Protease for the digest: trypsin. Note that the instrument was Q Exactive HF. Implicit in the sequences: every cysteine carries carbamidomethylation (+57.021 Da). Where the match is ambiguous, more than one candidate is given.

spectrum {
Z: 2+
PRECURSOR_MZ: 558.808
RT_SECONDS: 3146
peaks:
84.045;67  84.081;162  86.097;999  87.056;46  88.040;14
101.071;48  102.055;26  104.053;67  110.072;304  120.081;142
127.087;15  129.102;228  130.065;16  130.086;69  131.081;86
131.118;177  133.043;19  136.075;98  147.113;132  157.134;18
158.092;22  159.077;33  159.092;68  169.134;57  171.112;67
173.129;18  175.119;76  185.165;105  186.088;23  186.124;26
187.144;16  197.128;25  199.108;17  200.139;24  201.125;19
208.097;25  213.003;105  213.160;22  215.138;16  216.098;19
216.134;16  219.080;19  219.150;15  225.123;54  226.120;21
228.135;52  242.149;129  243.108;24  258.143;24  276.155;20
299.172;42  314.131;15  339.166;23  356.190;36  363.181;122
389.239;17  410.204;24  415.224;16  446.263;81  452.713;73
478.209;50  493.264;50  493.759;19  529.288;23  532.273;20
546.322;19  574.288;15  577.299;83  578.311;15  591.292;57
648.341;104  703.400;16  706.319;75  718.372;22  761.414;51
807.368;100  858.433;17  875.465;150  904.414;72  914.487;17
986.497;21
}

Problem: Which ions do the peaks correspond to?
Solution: {"y1 +K": 147.113, "y2 +E": 276.155, "y3 +L": 389.239, "y4 +G": 446.263, "y5 +M": 577.299, "y6 +A": 648.341, "y7 +L": 761.414, "y8 +N": 875.465, "b2 +IQ": 242.149, "b3 +N": 356.190, "y1-H2O": 129.102, "y1-NH3": 130.086, "y2-H2O": 258.143, "y8-NH3": 858.433, "y9-NH3": 986.497, "y9-H2O^2+": 493.264, "y9-NH3^2+": 493.759, "b2-NH3": 225.123, "b3-NH3": 339.166, "GL internal": 171.112, "NL-CO internal": 200.139, "NL internal": 228.135, "QN internal": 243.108, "NLA internal": 299.172, "immonium E-H2O": 84.045, "immonium K-NH3": 84.081, "immonium L/I": 86.097, "immonium N": 87.056, "immonium Q": 101.071, "immonium E": 102.055, "immonium M": 104.053}

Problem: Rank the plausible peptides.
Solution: IQNLAMGLEK - 99%